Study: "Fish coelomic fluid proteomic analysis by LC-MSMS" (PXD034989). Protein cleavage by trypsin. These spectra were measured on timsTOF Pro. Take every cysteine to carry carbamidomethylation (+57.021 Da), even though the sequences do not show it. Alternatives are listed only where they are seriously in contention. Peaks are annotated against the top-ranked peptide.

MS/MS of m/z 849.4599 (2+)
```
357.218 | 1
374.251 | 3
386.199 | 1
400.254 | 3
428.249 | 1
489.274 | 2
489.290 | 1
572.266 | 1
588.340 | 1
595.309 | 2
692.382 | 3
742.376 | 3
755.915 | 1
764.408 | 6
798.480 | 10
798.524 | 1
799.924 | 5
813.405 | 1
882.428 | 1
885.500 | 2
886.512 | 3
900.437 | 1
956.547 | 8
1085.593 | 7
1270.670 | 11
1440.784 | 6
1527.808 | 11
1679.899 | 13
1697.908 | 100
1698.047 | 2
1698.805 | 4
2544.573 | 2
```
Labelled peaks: y3-NH3 (357.218) | y3 (374.251) | a5 (400.254) | b5 (428.249) | y4 (489.274) | y5 (588.340) | b7-H2O (595.309) | y13++ (692.382) | b8 (742.376) | y15++ (764.408) | y7 (798.480) | y16++ (799.924) | b9 (813.405) | b10-H2O (882.428) | y8 (885.500) | b10 (900.437) | y9 (956.547) | y10 (1085.593) | y12 (1270.670) | y14 (1440.784) | y15 (1527.808) | p (1697.908)
Peptide call: VASGLGQEASPLVDKAR (0.99)
Chemical formula: C72H124N22O25
Share of listed intensity explained: 86%
Protein: Apolipoprotein A-II (A0A8D0A0J5)
Location: 146-162
Neutral mass: 1696.905 Da